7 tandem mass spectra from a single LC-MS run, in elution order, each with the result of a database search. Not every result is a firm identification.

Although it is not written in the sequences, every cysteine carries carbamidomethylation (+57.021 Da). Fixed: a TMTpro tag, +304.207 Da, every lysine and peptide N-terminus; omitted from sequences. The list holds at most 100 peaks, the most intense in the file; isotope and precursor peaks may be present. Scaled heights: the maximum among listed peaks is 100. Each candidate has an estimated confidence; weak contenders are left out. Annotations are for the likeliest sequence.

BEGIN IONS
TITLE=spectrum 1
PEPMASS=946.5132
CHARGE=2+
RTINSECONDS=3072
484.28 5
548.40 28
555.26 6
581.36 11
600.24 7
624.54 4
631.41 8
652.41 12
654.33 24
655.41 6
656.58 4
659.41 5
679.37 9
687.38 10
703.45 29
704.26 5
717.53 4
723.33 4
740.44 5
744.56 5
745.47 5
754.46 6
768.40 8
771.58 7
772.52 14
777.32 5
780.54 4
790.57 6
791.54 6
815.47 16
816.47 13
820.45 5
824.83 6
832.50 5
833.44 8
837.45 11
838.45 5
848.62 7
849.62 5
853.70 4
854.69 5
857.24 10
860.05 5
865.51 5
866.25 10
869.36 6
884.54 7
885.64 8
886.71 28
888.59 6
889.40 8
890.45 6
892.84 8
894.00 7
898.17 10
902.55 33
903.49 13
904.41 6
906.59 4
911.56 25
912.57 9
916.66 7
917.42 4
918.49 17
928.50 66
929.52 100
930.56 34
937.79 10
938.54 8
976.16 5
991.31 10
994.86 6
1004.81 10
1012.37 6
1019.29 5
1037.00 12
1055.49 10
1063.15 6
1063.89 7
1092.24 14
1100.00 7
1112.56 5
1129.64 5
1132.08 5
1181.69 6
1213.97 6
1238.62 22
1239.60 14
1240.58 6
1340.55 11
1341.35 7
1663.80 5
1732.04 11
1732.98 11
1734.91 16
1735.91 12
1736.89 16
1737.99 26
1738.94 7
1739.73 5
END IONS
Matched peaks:
652.41  y4
780.54  y5
837.45  y6
938.54  y7
1181.69  y9
1238.62  y10
555.26  b2
654.33  b3
768.40  b5
1055.49  b7
1112.56  b8
820.45  y6-17
740.44  a5
937.79  parent-18^2+
655.41  b3 iso1
838.45  y6 iso1
1239.60  y10 iso1
Shortlist:
1. SYVGGWTGQGGSK | 90%
Elemental formula: C72[13C]14H132N18[15N]4O25 | Error: +1.8 ppm | Bond coverage: 8 of 12 | Taxon: Homo sapiens | Specificity: one end was not made by the enzyme | Residues whose order the peaks leave open: S1-Y2, G10-K13

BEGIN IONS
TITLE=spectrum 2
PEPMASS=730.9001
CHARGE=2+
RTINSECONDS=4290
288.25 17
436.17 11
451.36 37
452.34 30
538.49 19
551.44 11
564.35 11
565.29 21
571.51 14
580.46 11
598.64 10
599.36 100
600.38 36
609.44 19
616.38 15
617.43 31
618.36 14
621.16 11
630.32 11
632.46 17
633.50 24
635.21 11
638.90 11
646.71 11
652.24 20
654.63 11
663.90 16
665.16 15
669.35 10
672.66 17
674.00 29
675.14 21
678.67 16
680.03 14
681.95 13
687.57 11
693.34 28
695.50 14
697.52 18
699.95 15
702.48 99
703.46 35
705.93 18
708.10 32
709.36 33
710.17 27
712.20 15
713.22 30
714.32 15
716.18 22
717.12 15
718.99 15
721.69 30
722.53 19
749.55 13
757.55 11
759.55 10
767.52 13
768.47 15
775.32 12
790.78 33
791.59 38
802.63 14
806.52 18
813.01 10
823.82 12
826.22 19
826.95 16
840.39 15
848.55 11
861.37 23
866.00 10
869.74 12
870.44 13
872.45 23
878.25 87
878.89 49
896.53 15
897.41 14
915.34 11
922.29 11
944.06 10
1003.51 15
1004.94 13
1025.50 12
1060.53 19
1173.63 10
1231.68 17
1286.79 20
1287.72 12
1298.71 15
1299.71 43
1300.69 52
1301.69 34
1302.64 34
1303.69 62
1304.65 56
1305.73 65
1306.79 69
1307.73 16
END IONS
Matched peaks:
288.25  y2
768.47  y6
896.53  y7
1025.50  y8
436.17  b1
565.29  b2
693.34  b3
840.39  b4
1003.51  b5
1060.53  b6
1173.63  b7
1286.79  b8
1287.72  b8 iso1
Shortlist:
1. MEQFYGIIR | 90%
Elemental formula: C61[13C]7H106N14[15N]2O17S | Error: +2.6 ppm | Bond coverage: 8 of 8 | Taxon: Homo sapiens | Specificity: one end was not made by the enzyme | Residues whose order the peaks leave open: none

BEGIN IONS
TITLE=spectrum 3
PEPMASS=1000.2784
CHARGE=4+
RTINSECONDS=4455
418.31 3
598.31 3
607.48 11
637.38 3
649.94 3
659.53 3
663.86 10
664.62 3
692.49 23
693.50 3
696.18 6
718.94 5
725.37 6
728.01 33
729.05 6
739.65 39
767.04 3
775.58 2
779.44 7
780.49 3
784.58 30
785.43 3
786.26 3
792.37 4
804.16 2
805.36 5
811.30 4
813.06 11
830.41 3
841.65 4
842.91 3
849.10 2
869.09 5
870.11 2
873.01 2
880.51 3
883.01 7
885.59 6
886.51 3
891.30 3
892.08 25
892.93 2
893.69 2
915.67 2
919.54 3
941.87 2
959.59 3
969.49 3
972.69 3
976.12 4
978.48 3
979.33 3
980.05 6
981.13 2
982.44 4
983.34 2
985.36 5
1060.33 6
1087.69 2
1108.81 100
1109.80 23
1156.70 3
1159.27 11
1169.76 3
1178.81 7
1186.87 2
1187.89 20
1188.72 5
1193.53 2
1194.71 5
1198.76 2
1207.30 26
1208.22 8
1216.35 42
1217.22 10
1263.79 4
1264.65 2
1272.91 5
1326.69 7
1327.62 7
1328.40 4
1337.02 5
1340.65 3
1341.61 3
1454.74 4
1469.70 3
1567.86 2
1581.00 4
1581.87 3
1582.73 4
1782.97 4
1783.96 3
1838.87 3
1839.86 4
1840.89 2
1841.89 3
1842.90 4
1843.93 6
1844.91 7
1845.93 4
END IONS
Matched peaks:
607.48  y2
1060.33  y17^2+
1108.81  y18^2+
739.65  y18^3+
1159.27  y19^2+
1187.89  y20^2+
1216.35  y21^2+
1272.91  y22^2+
637.38  b3
779.44  b5
880.51  b6
1156.70  b8
1326.69  b10
663.86  b10^2+
692.49  b11^2+
1454.74  b12
728.01  b12^2+
1567.86  b13
784.58  b13^2+
813.06  b14^2+
1782.97  b16
1207.30  y21-18^2+
780.49  b5 iso1
1783.96  b16 iso1
Shortlist:
1. FGQAATM[Oxidation]EGIGAIGGTPPAFNRAAPGAEFAPN[Deamidated]KR | 55%
2. FGQAATM[Oxidation]EGIGAIGGTPPAFN[Deamidated]RAAPGAEFAPNKR | 20%
3. FGQAATM[Oxidation]EGIGAIGGTPPAFNR[Deamidated]AAPGAEFAPNKR | 5%
Same sequence; the site is what is uncertain.
Taxon: Homo sapiens

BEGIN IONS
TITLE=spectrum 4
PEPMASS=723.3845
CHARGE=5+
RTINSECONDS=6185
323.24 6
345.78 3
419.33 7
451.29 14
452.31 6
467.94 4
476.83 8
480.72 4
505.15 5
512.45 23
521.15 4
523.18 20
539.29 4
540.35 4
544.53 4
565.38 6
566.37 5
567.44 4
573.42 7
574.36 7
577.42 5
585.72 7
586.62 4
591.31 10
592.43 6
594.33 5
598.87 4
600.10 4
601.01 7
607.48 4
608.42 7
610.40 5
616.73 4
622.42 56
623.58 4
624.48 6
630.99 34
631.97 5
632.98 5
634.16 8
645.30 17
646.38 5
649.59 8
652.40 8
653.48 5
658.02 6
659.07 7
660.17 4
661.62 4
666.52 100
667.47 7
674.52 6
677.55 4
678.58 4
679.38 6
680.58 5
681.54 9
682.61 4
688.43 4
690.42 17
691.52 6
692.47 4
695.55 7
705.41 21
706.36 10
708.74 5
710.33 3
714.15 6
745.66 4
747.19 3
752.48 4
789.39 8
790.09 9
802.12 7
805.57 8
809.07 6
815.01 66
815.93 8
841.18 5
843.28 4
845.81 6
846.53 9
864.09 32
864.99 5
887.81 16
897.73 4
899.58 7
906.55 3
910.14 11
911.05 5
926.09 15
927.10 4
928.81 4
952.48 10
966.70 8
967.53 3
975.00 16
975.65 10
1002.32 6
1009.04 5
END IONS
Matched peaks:
645.30  y5
910.14  y16^2+
966.70  y17^2+
815.01  y22^3+
864.09  y23^3+
887.81  y24^3+
926.09  y25^3+
975.00  y26^3+
591.31  b4
690.42  b5
952.48  b7
476.83  b7^2+
512.45  b8^2+
646.38  y5 iso1
691.52  b5 iso1
Shortlist:
1. GAGTVFDAFPDQVAIQLNDTHPALAIPELMR with an M+1 precursor | 98%
Elemental formula: C156[13C]7H256N40[15N]2O48S | Bond coverage: 9 of 30 | Taxon: Homo sapiens | Residues whose order the peaks leave open: G1-T4, P10-A14, Q16-I26, P27-R31

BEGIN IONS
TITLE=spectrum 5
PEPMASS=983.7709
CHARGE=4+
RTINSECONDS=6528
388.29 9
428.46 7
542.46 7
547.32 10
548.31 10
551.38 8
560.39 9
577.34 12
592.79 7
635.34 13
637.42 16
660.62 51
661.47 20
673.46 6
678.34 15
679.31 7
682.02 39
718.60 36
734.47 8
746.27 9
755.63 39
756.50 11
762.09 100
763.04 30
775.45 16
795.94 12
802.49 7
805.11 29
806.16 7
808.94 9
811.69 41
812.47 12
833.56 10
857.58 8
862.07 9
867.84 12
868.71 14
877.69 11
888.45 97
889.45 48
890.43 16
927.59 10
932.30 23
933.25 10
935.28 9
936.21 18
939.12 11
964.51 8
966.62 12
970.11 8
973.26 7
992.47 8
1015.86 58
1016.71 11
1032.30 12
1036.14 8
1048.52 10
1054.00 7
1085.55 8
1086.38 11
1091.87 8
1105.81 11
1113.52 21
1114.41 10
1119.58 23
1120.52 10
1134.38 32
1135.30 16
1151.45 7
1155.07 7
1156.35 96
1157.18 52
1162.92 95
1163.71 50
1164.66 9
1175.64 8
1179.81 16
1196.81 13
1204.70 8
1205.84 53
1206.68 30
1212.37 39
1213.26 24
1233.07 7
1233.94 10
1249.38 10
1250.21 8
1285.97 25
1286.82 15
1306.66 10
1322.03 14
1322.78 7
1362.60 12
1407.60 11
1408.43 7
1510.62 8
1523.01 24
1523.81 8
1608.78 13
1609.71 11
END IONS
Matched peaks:
577.34  y4
678.34  y5
888.45  y7
718.60  y9^2+
762.09  y10^2+
811.69  y11^2+
932.30  y13^2+
1032.30  y15^2+
1105.81  y16^2+
1134.38  y17^2+
1162.92  y18^2+
1212.37  y19^2+
1285.97  y20^2+
857.58  y20^3+
1407.60  y23^2+
547.32  b2
660.62  b3
775.45  b4
1048.52  b7
1119.58  b8
1362.60  b11
682.02  b11^2+
755.63  b12^2+
1608.78  b13
862.07  b15^2+
992.47  b17^2+
1156.35  b20^2+
1205.84  b21^2+
1249.38  b22^2+
1306.66  b23^2+
1196.81  b21-18^2+
560.39  y4-17 or b8^2+
1523.01  y10 or b24^2+
661.47  b3 iso1
679.31  y5 iso1
889.45  y7 iso1
1120.52  b8 iso1
1609.71  b13 iso1
Shortlist:
1. EIIDTN[Deamidated]GAGDAFVGGFLSQLVSDKPLTECIR | 90%
Elemental formula: C161[13C]14H281N39[15N]4O56S | Error: +0.3 ppm | Bond coverage: 20 of 30 | Taxon: Homo sapiens | Residues whose order the peaks leave open: E1-I2, T5-G7, G9-A11, Q19-L20, P25-L26, E28-R31

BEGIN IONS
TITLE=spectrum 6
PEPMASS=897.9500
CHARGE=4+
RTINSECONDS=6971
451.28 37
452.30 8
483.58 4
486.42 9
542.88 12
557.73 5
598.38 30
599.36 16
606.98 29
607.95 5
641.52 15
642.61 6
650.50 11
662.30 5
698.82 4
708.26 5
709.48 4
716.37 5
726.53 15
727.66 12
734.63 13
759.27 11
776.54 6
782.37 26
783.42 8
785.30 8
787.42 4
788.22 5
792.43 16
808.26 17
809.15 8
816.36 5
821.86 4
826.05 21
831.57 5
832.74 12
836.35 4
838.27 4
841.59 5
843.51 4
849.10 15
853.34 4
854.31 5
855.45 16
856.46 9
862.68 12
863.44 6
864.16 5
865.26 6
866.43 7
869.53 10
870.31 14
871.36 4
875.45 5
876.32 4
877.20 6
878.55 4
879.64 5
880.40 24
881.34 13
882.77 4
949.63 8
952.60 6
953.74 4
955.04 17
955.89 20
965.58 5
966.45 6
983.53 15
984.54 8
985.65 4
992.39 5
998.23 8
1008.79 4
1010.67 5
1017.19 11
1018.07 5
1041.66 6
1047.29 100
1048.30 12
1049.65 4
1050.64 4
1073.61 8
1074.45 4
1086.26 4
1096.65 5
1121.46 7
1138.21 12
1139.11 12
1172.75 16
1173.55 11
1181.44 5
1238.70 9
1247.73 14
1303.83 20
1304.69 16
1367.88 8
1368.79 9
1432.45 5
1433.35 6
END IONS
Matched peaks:
451.28  y1
598.38  y2
726.53  y3
855.45  y4
983.53  y5
1096.65  y6
486.42  b5^2+
542.88  b6^2+
606.98  b7^2+
650.50  b8^2+
734.63  b10^2+
952.60  b13^2+
1017.19  b14^2+
1073.61  b15^2+
1138.21  b16^2+
1303.83  b19^2+
557.73  b7-98^2+
1172.75  b17-18^2+
452.30  y1 iso1
599.36  y2 iso1
856.46  y4 iso1
984.54  y5 iso1
Shortlist:
1. RVS[Phospho]MILQSPAFCEELESMIQEQFK | 40%
2. RVSMILQS[Phospho]PAFCEELESMIQEQFK | 35%
Same sequence; the site is what is uncertain.

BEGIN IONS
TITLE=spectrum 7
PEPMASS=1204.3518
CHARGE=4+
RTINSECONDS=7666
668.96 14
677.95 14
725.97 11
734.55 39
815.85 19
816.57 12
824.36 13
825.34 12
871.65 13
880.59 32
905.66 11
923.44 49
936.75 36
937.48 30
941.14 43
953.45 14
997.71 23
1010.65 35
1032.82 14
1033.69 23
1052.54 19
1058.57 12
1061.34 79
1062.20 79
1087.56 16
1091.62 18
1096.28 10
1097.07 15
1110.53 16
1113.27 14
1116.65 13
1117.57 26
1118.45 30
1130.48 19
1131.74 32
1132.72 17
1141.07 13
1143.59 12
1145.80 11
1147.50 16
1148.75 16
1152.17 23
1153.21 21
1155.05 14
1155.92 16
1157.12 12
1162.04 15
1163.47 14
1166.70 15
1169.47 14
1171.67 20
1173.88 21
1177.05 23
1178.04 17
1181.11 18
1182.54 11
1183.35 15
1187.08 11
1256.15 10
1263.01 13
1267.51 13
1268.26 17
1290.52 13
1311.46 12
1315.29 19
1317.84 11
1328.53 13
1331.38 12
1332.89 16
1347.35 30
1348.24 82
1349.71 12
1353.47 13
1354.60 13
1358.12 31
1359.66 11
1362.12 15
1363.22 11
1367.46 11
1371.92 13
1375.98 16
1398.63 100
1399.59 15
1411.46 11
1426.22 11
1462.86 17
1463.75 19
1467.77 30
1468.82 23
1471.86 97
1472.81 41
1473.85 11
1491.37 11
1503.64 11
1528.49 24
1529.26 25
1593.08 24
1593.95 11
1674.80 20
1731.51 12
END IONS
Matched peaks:
1130.48  y10
941.14  y17^2+
1118.45  y21^2+
1182.54  y22^2+
1398.63  y26^2+
1471.86  y27^2+
1528.49  y28^2+
1593.08  y29^2+
824.36  b4
923.44  b5
1010.65  b6
1354.60  b9
734.55  b10^2+
1347.35  b20^2+
1375.98  b21^2+
1411.46  b22^2+
1061.34  y20^2+ or b15^2+
1467.77  b10 or b23^2+
Shortlist:
1. DLYQVSNTELYEIFTCLGELGAIAQVHAEN[Deamidated]GDIIAQEQTR | 70%

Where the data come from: Organism of origin: Homo sapiens. The peptides result from digestion with trypsin. Spectra were recorded on Orbitrap Eclipse using CID fragmentation. The fragment scans are low resolution (about ±0.5 m/z).